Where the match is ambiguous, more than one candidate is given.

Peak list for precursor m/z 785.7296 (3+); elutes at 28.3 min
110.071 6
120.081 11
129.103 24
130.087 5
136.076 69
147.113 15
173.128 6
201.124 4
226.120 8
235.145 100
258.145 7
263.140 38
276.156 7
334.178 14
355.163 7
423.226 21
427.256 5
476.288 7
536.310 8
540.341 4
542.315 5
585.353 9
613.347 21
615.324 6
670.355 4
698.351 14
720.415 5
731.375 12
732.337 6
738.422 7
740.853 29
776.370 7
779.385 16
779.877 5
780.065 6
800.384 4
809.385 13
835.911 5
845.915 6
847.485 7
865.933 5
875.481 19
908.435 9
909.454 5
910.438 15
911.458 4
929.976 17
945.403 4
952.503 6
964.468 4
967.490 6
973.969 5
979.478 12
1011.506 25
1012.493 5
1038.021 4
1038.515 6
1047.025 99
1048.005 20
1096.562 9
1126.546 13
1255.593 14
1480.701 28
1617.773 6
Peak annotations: {"235.145": "a2", "1047.025": "y17(2+)", "136.076": "immonium Y", "263.140": "b2", "740.853": "y12(2+)", "1480.701": "y12", "1011.506": "y16(2+)", "129.103": "y1-H2O", "423.226": "y3", "875.481": "b7", "929.976": "y15(2+)", "910.438": "b15(2+)", "147.113": "y1", "334.178": "b3", "698.351": "y17(3+)", "1255.593": "y10", "1126.546": "y9", "809.385": "y13(2+)", "731.375": "y18(3+)", "979.478": "y8", "120.081": "immonium F", "1096.562": "y18(2+)", "908.435": "y7", "226.120": "internal PQ", "536.310": "y4", "276.156": "y2", "258.145": "y2-H2O", "847.485": "a7", "476.288": "internal AYKI", "738.422": "b6", "355.163": "internal PQE", "845.915": "b14(2+)", "732.337": "y12-NH3(2+)", "1038.515": "y17-NH3(2+)", "615.324": "b10(2+)", "1617.773": "y13", "110.071": "immonium H", "865.933": "y14(2+)", "720.415": "b6-H2O", "130.087": "y1-NH3", "800.384": "y13-H2O(2+)", "1038.021": "y17-H2O(2+)"}
Top hit: YVAYKIHPQEFAENEIFEK, probability 99%
Modified residues: none
Monoisotopic mass: 2354.1583 Da
Precursor mass error: +3.7 ppm
Matched intensity: 82%
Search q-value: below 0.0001
From protein: Conserved hypothetical archaeal protein (MMP1070, Q6LYC1)
Residues: 8-26
Taxon: Methanococcus maripaludis
Measured neutral mass: 2354.167 Da
Order not shown by the fragments: P8-Q9, E13-N14

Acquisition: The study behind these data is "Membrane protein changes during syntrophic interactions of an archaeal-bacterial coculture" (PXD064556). Organisms in this study: Nitratidesulfovibrio vulgaris str. Hildenborough and Methanococcus maripaludis S2. The sample: treatment: monoculture; material: whole cells; medium: CCMA medium, anaerobic, 37 °C; time: stationary phase. Digestion was done with trypsin. Measured on Orbitrap Exploris 480 (HCD).